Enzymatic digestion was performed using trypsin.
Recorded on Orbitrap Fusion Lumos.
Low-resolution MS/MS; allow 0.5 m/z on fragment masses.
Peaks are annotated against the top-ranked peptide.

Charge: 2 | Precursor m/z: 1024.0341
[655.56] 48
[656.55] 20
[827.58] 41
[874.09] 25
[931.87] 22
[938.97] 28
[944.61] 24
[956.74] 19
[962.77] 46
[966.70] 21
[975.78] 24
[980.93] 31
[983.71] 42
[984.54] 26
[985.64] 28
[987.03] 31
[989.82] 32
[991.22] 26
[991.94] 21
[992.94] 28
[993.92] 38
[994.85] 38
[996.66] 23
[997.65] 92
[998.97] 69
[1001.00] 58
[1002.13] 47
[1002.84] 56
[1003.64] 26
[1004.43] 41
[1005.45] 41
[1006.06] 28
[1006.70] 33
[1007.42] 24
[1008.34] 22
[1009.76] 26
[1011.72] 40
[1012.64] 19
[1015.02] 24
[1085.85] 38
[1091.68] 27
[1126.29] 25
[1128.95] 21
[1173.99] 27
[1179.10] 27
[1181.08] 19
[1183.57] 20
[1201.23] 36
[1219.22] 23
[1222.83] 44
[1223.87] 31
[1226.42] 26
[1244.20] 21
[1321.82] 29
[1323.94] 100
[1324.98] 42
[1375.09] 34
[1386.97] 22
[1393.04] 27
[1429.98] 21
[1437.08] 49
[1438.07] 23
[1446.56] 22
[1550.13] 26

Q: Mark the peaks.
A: 655.56: y7, 827.58: y9 +TA, 956.74: y10 +E, 1085.85: y11 +E, 1222.83: y12 +H, 1323.94: y13 +T, 1437.08: y14 +I, 1550.13: y15 +I, 962.77: b10, 1091.68: b11 +E, 1321.82: b13 +ET, 1393.04: b14 +A, 944.61: b10-H2O, 656.55: y7 iso1, 1223.87: y12 iso1, 1324.98: y13 iso1, 1438.07: y14 iso1

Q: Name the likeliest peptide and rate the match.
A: VANAAAIITHEETAPAPGTGR
Est. probability: 99%